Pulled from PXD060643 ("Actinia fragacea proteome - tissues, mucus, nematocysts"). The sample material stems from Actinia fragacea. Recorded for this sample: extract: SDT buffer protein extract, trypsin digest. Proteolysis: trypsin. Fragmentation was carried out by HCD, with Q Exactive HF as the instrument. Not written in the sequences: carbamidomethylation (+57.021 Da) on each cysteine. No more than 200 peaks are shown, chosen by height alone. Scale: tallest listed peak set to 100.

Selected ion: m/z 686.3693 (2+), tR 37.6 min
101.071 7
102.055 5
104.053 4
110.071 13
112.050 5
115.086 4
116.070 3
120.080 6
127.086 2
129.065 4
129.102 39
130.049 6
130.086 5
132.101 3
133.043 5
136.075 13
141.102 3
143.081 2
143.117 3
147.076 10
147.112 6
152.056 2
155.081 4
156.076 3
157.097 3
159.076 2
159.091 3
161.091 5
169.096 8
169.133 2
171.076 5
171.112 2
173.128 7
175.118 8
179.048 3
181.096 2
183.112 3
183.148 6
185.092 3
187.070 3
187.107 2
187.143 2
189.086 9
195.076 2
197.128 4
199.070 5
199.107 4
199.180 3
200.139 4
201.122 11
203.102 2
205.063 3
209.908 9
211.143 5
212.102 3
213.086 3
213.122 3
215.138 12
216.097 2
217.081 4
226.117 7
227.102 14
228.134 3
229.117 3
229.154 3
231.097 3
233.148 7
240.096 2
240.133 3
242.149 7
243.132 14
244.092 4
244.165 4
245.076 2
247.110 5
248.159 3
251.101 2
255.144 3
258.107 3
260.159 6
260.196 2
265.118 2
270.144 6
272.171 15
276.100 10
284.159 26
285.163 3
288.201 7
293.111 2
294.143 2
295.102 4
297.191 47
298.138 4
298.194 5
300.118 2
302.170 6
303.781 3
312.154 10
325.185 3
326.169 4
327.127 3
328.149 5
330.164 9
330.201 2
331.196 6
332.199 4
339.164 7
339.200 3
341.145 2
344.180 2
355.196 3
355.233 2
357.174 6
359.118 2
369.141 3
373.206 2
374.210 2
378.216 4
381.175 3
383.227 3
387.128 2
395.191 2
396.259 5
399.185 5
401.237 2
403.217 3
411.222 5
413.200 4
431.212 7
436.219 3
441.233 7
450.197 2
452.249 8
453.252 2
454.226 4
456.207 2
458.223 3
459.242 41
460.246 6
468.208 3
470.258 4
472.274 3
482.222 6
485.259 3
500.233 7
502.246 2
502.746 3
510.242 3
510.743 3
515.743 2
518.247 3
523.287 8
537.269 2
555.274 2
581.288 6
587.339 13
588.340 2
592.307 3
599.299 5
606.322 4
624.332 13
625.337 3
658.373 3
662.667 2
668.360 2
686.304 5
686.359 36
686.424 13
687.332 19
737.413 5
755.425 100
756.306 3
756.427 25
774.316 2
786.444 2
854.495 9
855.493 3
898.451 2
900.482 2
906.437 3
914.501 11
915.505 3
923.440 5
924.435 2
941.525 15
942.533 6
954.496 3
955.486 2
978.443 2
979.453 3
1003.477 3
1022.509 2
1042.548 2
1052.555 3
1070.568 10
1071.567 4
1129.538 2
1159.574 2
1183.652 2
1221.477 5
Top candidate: TSLESVPAKPETI
Conf.: 99%
Modifications: none | Precursor error: -3.8 ppm | From protein: ATP synthase subunit d, mitochondrial (LOC116302693, A0A6P8ILQ7) | Residues: 40-52 | Neutral mass: 1370.724 Da | Cleavage: one end was not made by the enzyme
Explained peaks: 755.425 is y7 | 297.191 is int PAK | 459.242 is y4 | 284.159 is b3-H2O | 756.427 is y7+i | 941.525 is y9 | 587.339 is y5 | 624.332 is int PAKPET | 215.138 is y2-H2O | 312.154 is int SLE-H2O | 1070.568 is y10 | 330.164 is int SLE | 189.086 is b2 | 854.495 is y8 | 523.287 is int PAKPE | 431.212 is b4 | 233.148 is y2 | 500.233 is b5-H2O | 441.233 is y4-H2O | 460.246 is y4+i | 942.533 is y9+i | 302.170 is b3 | 737.413 is y7-H2O | 328.149 is int PET | 171.076 is b2-H2O | 102.055 is immonium E | 298.194 is int PAK+i | 161.091 is a2 | 599.299 is b6-H2O | 396.259 is int VPAK | 1071.567 is y10+i | 413.200 is b4-H2O | 378.216 is y7²⁺ | 355.196 is int KPE | 855.493 is y8+i | 658.373 is y6 | 285.163 is b3-H2O+i | 403.217 is a4 | 625.337 is int PAKPET+i | 1052.555 is y10-H2O | 518.247 is b5 | 132.101 is y1 | 344.180 is y3-H2O | 1183.652 is y11 | 588.340 is y5+i